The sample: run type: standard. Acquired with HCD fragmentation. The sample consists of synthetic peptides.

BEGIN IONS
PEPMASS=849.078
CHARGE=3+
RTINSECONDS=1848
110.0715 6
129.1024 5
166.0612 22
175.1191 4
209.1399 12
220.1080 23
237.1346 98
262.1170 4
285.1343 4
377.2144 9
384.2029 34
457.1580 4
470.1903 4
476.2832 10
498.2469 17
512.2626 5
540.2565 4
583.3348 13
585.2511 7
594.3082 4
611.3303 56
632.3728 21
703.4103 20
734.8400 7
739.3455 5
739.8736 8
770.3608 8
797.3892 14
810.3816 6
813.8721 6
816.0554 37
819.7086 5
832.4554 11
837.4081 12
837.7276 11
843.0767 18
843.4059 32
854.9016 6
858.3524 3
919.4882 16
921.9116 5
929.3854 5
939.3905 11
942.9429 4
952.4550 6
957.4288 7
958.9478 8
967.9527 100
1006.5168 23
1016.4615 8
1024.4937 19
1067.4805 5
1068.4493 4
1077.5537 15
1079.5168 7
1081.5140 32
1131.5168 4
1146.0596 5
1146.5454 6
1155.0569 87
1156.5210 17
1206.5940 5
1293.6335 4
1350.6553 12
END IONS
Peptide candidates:
1. VHFNLPEDDKGSEASSEAGVVTTR (firm)
Modifications: none
Theoretical neutral mass: 2544.2092 Da
Cleavages seen: 20 of 23
Neutral mass: 2544.212 Da
Annotated peaks: {"175.1191": "y1", "377.2144": "y3", "476.2832": "y4", "632.3728": "y6", "703.4103": "y7", "832.4554": "y8", "919.4882": "y9", "1006.5168": "y10", "1077.5537": "y11", "1206.5940": "y12", "1293.6335": "y13", "1350.6553": "y14", "739.8736": "y15 2+", "797.3892": "y16 2+", "854.9016": "y17 2+", "967.9527": "y19 2+", "1024.4937": "y20 2+", "1081.5140": "y21 2+", "1155.0569": "y22 2+", "816.0554": "y23 3+", "237.1346": "b2", "384.2029": "b3", "498.2469": "b4", "611.3303": "b5", "952.4550": "b8", "1067.4805": "b9", "734.8400": "b13 2+", "770.3608": "b14 2+", "813.8721": "b15 2+", "921.9116": "b17 2+", "957.4288": "b18 2+", "958.9478": "y19-H2O 2+", "1146.5454": "y22-NH3 2+", "594.3082": "b5-NH3", "209.1399": "a2", "583.3348": "a5", "843.0767": "precursor-H2O 3+", "843.4059": "precursor-NH3 3+", "262.1170": "int. FN", "285.1343": "int. HF", "457.1580": "int. PEDD", "512.2626": "int. HFNL", "585.2511": "int. PEDDK", "110.0715": "immonium H"}